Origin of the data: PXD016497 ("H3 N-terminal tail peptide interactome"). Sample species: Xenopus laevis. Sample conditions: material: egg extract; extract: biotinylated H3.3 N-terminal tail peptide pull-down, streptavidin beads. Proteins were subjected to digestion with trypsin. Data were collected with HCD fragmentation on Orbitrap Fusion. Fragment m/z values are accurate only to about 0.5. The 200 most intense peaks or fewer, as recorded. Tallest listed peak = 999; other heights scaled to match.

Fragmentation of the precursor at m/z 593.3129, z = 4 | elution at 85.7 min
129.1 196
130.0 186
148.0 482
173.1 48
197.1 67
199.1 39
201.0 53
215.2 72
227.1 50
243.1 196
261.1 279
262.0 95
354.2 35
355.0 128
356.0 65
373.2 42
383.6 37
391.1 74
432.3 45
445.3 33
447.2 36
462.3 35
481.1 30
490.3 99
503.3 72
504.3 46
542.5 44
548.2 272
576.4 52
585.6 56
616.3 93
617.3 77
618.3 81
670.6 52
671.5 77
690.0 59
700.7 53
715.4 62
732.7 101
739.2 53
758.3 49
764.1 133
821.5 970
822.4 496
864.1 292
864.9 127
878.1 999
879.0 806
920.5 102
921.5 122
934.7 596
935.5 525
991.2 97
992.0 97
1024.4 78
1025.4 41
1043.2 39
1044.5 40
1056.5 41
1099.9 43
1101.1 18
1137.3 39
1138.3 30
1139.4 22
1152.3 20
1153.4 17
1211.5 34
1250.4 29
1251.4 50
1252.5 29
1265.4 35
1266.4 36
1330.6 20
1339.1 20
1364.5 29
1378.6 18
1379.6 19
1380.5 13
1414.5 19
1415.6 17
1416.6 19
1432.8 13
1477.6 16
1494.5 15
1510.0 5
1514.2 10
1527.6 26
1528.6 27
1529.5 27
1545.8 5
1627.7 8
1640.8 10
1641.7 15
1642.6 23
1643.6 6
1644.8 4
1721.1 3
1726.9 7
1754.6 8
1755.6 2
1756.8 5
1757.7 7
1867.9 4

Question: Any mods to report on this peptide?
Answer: None.

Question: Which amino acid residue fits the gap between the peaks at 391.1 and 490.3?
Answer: A gap of 99.2 fits valine (V), residue mass 99.1.

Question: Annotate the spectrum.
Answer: 148.0 [y1], 261.1 [y2], 503.3 [y4], 616.3 [y5], 391.1 [b3], 490.3 [b4], 618.3 [b5], 715.4 [b6], 1211.5 [b10], 764.1 [b13^2+], 1641.7 [b14], 821.5 [b14^2+], 548.2 [b14^3+], 878.1 [b15^2+], 1867.9 [b16], 934.7 [b16^2+], 991.2 [b17^2+], 243.1 [y2-18], 373.2 [b3-18], 462.3 [a4]

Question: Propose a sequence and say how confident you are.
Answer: KVYVKPDMHLEGEDLLLEIE - 0.99

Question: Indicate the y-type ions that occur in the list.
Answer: y1, y2, y4 and y5.

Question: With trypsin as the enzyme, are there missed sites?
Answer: Count: 1. Location: after K1.

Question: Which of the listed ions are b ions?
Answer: b3, b4, b5, b6, b10, b13, b14, b15, b16 and b17.

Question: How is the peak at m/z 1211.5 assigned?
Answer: The peak at m/z 1211.5 is assigned to b10, which represents the first 10 residues (KVYVKPDMHL), charge 1+.